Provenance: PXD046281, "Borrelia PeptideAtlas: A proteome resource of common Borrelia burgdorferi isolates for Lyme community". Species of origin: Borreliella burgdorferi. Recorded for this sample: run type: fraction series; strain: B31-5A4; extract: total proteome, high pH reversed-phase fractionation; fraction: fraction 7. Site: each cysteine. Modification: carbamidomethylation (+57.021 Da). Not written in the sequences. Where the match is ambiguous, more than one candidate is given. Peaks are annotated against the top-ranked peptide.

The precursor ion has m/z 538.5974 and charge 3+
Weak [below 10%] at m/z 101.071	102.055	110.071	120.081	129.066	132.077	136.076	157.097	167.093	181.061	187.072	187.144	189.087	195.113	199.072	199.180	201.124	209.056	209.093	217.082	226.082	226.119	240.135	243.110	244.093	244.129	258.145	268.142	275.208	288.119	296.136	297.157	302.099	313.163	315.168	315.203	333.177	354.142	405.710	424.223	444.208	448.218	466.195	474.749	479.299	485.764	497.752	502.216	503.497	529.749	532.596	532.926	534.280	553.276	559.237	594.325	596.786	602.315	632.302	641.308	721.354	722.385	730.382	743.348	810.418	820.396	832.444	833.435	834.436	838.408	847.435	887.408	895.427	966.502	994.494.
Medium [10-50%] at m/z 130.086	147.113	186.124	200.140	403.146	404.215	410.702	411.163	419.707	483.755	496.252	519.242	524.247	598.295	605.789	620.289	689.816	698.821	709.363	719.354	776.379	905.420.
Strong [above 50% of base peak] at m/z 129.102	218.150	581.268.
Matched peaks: 147.113: y1, 218.150: y2, 333.177: y3, 167.093: y3(2+), 496.252: y4, 466.195: y8(2+), 743.348: y13(2+), 258.145: b2, 641.308: b11(2+), 698.821: b12(2+), 129.102: y1-18, 130.086: y1-17, 200.140: y2-18, 201.124: y2-17, 315.168: y3-18, 719.354: y7-98, 594.325: y11-98(2+), 240.135: b2-18, 632.302: b11-18(2+), 689.816: b12-18(2+), 532.596: parent-18(3+), 532.926: parent-17(3+), 102.055: immonium E, 136.076: immonium Y
Proposed sequence: KEALKINPGS[Phospho]YN[Deamidated]AK
Reliability: moderate, 80%
Competing matches: KEALKINPGSY[Phospho]N[Deamidated]AK (very weak, 10%)